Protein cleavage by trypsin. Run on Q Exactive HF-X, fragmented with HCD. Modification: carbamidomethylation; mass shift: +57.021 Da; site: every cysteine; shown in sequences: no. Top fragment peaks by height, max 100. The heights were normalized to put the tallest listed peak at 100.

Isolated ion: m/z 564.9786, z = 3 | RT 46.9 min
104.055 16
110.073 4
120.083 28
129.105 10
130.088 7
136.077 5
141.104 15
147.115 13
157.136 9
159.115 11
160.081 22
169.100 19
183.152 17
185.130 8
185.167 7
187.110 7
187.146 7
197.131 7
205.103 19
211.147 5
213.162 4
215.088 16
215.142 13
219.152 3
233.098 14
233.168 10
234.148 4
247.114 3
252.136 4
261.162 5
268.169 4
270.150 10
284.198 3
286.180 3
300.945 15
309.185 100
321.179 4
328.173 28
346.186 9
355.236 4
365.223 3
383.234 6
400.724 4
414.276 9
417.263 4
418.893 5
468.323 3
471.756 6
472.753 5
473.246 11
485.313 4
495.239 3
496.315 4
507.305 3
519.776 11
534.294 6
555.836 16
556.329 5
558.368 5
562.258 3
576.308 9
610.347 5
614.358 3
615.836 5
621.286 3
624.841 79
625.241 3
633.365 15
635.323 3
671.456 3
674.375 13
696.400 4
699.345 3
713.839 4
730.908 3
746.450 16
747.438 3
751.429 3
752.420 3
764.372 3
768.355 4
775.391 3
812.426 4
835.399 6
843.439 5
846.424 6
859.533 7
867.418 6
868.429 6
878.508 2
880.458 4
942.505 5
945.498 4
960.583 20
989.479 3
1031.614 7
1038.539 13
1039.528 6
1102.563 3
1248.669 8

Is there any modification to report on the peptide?
No, none to report.

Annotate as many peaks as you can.
y1 147.12; y3(2+) 159.12; y4 414.28; y5 485.31; y6 614.36; y7 751.43; y8 880.46; y10 1038.54; y10(2+) 519.78; y11(2+) 576.31; y12 1248.67; y12(2+) 624.84; y13(2+) 674.38; y14(2+) 730.91; b2 233.10; b3 346.19; b9 942.51; y1-H2O 129.11; y1-NH3 130.09; y12-H2O(2+) 615.84; b2-H2O 215.09; b3-H2O 328.17; a2 205.10; int PIG 268.17; int PIGTEH 635.32; immonium M 104.06; immonium H 110.07

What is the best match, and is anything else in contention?
MTLVPIGTEHEAPGIK
Confidence: confident